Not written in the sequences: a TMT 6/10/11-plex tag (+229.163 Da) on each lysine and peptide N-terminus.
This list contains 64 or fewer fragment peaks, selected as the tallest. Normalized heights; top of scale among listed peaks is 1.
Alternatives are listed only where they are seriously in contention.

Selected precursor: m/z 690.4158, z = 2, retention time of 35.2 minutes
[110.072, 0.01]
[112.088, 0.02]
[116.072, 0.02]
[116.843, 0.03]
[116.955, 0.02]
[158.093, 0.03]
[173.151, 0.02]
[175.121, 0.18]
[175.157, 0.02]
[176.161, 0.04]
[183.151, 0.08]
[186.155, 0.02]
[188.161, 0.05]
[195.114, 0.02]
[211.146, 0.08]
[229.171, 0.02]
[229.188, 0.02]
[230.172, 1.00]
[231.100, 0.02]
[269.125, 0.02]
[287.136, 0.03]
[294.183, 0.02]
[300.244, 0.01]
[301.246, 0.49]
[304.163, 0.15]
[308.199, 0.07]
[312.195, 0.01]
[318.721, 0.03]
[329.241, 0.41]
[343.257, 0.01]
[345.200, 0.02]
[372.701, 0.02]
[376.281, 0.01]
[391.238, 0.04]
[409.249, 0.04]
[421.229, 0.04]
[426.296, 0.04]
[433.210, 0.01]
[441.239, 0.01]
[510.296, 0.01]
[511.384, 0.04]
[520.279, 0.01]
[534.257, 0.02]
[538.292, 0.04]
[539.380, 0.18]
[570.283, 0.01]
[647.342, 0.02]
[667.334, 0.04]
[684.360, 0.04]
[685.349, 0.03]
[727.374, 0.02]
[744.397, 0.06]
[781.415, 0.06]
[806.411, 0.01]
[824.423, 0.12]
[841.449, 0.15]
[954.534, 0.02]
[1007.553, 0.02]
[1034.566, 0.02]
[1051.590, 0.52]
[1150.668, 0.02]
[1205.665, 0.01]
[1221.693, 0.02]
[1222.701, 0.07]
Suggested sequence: VPLPPLTEER
Chance of being right: 99%
Monoisotopic mass: 1378.8023 Da; Explained intensity: 85%; Cleavages seen: 9 of 9
Peak annotations:
175.121,y1
304.163,y2
433.210,y3
534.257,y4
647.342,y5
744.397,y6
372.701,y6 2+
841.449,y7
421.229,y7 2+
954.534,y8
1051.590,y9
329.241,b1
426.296,b2
539.380,b3
158.093,y1-NH3
287.136,y2-NH3
727.374,y6-NH3
824.423,y7-NH3
1034.566,y9-NH3
301.246,a1
511.384,a3
183.151,int. PL-CO
195.114,int. PP
211.146,int. PL
231.100,int. TE
294.183,int. PLT-H2O
308.199,int. PLP
312.195,int. PLT
409.249,int. PPLT
441.239,int. PLTE
538.292,int. PPLTE
570.283,int. PLTEE
667.334,int. PPLTEE
112.088,R-NH3 immonium
230.172,tag ion

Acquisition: enzyme=trypsin. Fragmented using HCD.